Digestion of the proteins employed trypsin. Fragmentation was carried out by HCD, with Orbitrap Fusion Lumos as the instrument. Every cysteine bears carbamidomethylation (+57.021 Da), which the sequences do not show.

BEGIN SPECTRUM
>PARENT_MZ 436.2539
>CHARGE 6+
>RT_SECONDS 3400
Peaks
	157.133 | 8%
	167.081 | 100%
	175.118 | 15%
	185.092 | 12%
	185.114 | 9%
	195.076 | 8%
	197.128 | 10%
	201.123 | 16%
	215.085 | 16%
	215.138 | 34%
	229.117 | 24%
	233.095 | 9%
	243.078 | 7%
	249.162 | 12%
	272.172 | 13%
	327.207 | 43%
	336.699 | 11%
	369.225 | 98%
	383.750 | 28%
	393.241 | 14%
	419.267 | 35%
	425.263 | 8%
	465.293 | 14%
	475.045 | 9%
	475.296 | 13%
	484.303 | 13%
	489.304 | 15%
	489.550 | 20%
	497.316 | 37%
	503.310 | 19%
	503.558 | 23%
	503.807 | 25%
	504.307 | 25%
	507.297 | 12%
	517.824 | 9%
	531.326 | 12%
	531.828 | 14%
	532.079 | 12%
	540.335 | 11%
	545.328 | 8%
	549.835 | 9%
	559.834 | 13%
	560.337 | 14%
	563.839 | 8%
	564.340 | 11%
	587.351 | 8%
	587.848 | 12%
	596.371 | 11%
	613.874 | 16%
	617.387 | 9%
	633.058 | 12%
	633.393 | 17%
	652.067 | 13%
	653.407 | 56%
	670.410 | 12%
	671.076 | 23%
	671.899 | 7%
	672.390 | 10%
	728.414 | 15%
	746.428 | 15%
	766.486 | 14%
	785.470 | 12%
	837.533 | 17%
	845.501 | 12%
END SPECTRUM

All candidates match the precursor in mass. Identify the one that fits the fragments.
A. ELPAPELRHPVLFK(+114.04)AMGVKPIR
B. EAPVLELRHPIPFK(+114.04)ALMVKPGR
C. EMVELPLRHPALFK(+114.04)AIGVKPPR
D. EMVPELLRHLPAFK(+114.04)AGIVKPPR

C: EMVELPLRHPALFK(+114.04)AIGVKPPR. b and y ions matched in the spectrum: 2 for A, 1 for B, 17 for C and 13 for D.

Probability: 99%
Peak assignments: {"y3": 369.225, "y6": 653.407, "y6²⁺": 327.207, "y4": 497.316, "y8²⁺": 419.267, "y7²⁺": 383.750, "int(VE)": 229.117, "y17³⁺": 671.076, "y13³⁺": 503.310, "y8": 837.533, "y10²⁺": 613.874, "int(VE-CO)": 201.123, "y1": 175.118, "y7": 766.486, "y9-NH3²⁺": 531.828, "y2": 272.172, "y11²⁺": 670.410, "y4²⁺": 249.162, "y9²⁺": 540.335, "int(PLRHPA)": 672.390, "a2": 233.095, "y3²⁺": 185.114, "b2-H2O": 243.078}